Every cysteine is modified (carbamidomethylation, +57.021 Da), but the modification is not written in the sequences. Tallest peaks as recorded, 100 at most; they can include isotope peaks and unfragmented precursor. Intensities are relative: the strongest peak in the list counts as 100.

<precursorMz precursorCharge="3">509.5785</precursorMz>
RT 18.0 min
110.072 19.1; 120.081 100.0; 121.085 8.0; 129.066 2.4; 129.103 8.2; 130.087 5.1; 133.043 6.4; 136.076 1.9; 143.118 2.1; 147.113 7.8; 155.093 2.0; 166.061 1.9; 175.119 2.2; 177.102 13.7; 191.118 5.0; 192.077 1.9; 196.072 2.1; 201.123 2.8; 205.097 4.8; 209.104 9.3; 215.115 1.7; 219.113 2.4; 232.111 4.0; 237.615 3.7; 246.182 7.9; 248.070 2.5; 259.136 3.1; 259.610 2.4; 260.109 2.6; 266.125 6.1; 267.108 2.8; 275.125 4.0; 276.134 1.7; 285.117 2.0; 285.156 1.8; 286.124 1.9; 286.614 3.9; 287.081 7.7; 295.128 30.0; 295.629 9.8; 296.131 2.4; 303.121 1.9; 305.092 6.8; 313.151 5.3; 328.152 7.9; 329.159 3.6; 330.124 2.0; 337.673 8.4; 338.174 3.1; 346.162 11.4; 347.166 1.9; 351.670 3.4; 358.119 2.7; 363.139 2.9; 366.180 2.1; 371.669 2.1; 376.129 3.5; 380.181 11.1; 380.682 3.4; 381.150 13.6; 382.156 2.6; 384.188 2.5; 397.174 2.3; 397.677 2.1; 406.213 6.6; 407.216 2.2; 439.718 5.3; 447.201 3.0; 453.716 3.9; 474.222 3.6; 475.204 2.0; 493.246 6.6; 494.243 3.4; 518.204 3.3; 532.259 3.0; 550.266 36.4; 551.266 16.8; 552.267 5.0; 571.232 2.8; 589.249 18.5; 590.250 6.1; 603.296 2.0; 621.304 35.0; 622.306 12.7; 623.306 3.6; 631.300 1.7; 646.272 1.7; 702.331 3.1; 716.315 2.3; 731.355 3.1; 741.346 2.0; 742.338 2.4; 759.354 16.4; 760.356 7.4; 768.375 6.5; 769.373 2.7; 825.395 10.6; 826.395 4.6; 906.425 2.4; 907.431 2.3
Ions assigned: [(147.113, "y1 +K"), (246.182, "y2 +V"), (406.213, "y3 +C"), (493.246, "y4 +S"), (550.266, "y5 +G"), (621.304, "y6 +A"), (768.375, "y7 +F"), (825.395, "y8 +G"), (209.104, "b2 +AH"), (346.162, "b3 +H"), (474.222, "b4 +Q"), (237.615, "b4^2+"), (589.249, "b5 +D"), (295.128, "b5^2+"), (702.331, "b6 +L"), (351.670, "b6^2+"), (759.354, "b7 +G"), (380.181, "b7^2+"), (906.425, "b8 +F"), (453.716, "b8^2+"), (129.103, "y1-H2O"), (130.087, "y1-NH3"), (532.259, "y5-H2O"), (603.296, "y6-H2O"), (328.152, "b3-H2O"), (286.614, "b5-NH3^2+"), (741.346, "b7-H2O"), (371.669, "b7-NH3^2+"), (731.355, "a7"), (129.066, "int. AG"), (177.102, "int. GF-CO"), (191.118, "int. FA-CO"), (205.097, "int. GF"), (219.113, "int. FA"), (232.111, "int. CV-CO"), (248.070, "int. SC"), (260.109, "int. CV"), (266.125, "int. HQ"), (275.125, "int. HH"), (276.134, "int. GFA"), (287.081, "int. GSC-H2O"), (305.092, "int. GSC"), (376.129, "int. AGSC"), (381.150, "int. HQD"), (110.072, "immonium H"), (120.081, "immonium F"), (133.043, "immonium C(cam)"), (121.085, "immonium F isotope"), (295.629, "b5^2+ isotope"), (296.131, "b5^2+ 2nd isotope"), (347.166, "b3 isotope"), (380.682, "b7^2+ isotope"), (382.156, "int. HQD isotope"), (407.216, "y3 isotope"), (551.266, "y5 isotope"), (552.267, "y5 2nd isotope"), (590.250, "b5 isotope"), (622.306, "y6 isotope"), (623.306, "y6 2nd isotope"), (760.356, "b7 isotope"), (769.373, "y7 isotope"), (826.395, "y8 isotope"), (907.431, "b8 isotope")]
Proposed peptide: AHHQDLGFAGSCVK, confident, 99%
Modified residues: only the fixed ones; Molecular formula: C65H99N21O20S; Calculated mass: 1525.7096 Da; Cleavages seen: 12 of 13

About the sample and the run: Digestion of the proteins employed trypsin. For these measurements the instrument was Q Exactive HF.